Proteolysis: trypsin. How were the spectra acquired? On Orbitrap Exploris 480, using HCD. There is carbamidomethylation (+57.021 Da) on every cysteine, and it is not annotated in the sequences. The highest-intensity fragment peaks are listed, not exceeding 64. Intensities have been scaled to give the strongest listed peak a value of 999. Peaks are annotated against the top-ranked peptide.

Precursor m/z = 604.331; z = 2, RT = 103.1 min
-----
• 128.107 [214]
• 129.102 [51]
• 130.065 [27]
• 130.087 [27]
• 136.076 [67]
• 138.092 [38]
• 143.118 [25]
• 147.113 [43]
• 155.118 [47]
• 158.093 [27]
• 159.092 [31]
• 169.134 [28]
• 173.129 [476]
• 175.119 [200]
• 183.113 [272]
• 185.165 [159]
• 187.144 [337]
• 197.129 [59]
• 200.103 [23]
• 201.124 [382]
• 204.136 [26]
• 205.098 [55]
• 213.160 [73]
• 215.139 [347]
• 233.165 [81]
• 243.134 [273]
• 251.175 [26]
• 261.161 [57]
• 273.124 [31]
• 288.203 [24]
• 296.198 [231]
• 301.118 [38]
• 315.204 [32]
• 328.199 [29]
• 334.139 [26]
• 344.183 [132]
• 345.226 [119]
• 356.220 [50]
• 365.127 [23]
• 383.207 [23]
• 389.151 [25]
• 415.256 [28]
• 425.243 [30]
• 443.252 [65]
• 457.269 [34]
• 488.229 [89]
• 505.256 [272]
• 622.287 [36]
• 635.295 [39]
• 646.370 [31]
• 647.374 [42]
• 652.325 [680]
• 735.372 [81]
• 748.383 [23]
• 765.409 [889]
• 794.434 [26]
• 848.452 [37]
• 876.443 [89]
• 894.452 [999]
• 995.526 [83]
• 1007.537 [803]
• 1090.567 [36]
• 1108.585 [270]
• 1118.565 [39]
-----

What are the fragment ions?
* 175.12 = y1 +R
* 288.20 = y2 +I
* 345.23 = y3 +G
* 505.26 = y4 +C
* 652.33 = y5 +F
* 765.41 = y6 +L
* 383.21 = y6++
* 894.45 = y7 +E
* 1007.54 = y8 +L
* 1108.59 = y9 +T
* 201.12 = b2 +VT
* 443.25 = b4 +LE
* 158.09 = y1-NH3
* 328.20 = y3-NH3
* 488.23 = y4-NH3
* 635.30 = y5-NH3
* 748.38 = y6-NH3
* 876.44 = y7-H2O
* 1090.57 = y9-H2O
* 183.11 = b2-H2O
* 296.20 = b3-H2O
* 425.24 = b4-H2O
* 173.13 = a2
* 415.26 = a4
* 187.14 = TL-CO internal
* 197.13 = TL-H2O internal
* 215.14 = TL internal
* 233.17 = LF-CO internal
* 243.13 = LE internal
* 261.16 = LF internal
* 344.18 = TLE internal
* 356.22 = LEL internal
* 365.13 = FCG internal
* 457.27 = TLEL internal

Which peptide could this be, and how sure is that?
1. VTLELFCGIR: 99%
Apparently also in the isolation window: VIFILCDVTK, charge 2, m/z 604.34; its peaks: y1 147.11, b2 213.16, y5 622.29, y6 735.37, y7 848.45, y8 995.53